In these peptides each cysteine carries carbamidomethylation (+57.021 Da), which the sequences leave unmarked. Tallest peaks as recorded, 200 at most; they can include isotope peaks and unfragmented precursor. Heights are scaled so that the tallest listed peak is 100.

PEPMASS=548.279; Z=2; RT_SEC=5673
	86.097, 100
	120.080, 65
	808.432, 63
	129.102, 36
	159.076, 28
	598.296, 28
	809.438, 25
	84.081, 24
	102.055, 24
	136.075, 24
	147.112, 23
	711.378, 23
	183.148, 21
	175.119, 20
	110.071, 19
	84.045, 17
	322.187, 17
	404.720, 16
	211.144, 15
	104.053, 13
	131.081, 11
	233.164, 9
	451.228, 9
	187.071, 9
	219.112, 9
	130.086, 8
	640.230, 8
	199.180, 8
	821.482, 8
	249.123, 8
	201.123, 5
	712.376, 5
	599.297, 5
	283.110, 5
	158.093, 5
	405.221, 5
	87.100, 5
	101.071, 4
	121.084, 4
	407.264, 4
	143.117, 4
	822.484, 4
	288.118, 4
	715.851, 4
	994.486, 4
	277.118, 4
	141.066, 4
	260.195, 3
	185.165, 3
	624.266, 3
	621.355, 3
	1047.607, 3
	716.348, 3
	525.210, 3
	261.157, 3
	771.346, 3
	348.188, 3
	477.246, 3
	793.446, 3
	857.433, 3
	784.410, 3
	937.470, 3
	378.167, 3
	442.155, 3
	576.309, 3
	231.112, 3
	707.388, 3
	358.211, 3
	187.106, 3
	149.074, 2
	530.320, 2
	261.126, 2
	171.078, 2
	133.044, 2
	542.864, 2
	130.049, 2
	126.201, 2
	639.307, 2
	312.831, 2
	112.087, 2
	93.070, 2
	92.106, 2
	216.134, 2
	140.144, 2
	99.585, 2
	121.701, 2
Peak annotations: 175.12 y1 | 322.19 y2 | 451.23 y3 | 598.30 y4 | 711.38 y5 | 808.43 y6 | 404.72 y6^2+ | 937.47 y7 | 994.49 y8 | 159.08 b2 | 288.12 b3 | 158.09 y1-17 | 141.07 b2-18 | 131.08 a2 | 183.15 int PL-28 | 187.07 int GE | 211.14 int PL | 233.16 int LF-28 | 249.12 int FE-28 | 261.16 int LF | 277.12 int FE | 358.21 int PLF | 84.05 immonium E-18 | 86.10 immonium L/I | 102.06 immonium E | 112.09 immonium R-17 | 120.08 immonium F | 87.10 immonium L/I M+1 | 121.08 immonium F M+1 | 405.22 y6^2+ M+1 | 599.30 y4 M+1 | 712.38 y5 M+1 | 809.44 y6 M+1
Likeliest peptide: TGEPLFEFR [99%]
Bonds covered: 8 of 8
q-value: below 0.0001
Stretches of unproven order: none

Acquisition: Biological source: Mytilus edulis. Recorded for this sample: material: digestive gland mitochondria; extract: phosphoprotein enrichment; treatment: hypoxia-reoxygenation (10 min anoxia, 15 min reoxygenation). Proteolysis was carried out with trypsin. Spectrometer: Q Exactive.